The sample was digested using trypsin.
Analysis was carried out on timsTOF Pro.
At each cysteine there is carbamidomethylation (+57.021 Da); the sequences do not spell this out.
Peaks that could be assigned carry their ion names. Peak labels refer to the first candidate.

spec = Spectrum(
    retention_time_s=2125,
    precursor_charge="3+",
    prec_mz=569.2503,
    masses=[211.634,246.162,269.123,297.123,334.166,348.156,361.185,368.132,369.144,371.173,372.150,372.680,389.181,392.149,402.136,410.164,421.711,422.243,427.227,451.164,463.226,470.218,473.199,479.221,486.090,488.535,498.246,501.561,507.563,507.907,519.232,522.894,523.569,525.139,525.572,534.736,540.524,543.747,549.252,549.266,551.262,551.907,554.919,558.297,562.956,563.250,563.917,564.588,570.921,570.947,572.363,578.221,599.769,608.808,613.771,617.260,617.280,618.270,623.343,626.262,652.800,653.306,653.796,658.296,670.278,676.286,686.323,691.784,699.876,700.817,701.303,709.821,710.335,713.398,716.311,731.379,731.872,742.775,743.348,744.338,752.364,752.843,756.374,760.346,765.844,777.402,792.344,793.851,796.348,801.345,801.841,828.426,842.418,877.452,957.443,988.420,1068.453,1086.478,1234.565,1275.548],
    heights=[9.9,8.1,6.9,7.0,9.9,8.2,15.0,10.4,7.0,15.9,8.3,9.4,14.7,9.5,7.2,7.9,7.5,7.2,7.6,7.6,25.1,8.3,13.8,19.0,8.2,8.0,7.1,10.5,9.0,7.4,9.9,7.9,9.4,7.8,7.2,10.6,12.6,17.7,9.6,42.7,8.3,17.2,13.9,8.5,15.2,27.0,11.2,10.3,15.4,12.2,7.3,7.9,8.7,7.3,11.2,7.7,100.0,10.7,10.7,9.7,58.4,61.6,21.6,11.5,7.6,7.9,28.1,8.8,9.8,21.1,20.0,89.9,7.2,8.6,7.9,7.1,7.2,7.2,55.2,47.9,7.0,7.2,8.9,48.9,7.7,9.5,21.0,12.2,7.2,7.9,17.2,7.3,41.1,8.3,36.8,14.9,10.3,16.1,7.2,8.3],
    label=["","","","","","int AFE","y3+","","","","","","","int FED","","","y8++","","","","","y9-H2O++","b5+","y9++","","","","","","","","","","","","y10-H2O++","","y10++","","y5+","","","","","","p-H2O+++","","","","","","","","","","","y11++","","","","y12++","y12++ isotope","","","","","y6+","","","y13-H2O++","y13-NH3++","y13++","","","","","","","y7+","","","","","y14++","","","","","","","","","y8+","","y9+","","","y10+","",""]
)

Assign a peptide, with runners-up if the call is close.
DATNAFEDVGHSTDAR - high, 99%

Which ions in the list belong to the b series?
b5.

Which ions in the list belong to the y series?
y3, y5, y6, y7, y8, y9, y10, y11, y12, y13 and y14.

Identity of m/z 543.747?
The peak at m/z 543.747 is the ion y10++, which here means the last 10 residues (EDVGHSTDAR), charge 2+.